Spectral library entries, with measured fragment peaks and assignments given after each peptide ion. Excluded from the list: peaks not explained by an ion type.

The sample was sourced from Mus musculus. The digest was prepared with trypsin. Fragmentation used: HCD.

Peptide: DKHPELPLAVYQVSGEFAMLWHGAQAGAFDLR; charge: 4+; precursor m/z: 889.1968
282.181/10(int(PLA))  288.202/55(y2+)  292.128/33(int(YQ))  391.199/11(int(VYQ))  501.275/30(b9++)  550.807/36(b10++)  571.791/10(y11++)  632.339/14(b11++)
678.357/12(y6+)  696.365/31(b12++)  720.358/15(b6+)  721.362/16(y13++)  745.908/11(b13++)  746.408/11(b13++ isotope)  749.395/10(y7+)  822.408/10(y15++)
877.446/10(y8+)  895.944/19(y16++)  930.498/10(b8+)  960.472/15(y17++)  988.976/38(y18++)  1001.542/44(b9+)  1005.508/57(y10+)  1032.490/100(y19++)
1082.022/43(y20++)  1082.526/64(y20++ isotope)  1100.609/61(b10+)  1137.544/23(y21-NH3++)  1142.567/48(y11+)  1146.056/14(y21++)  1146.558/23(y21++ isotope)  1227.585/17(y22++)
1263.673/22(b11+)  1328.652/38(y12+)  1441.720/13(y13+)
Confidence: secure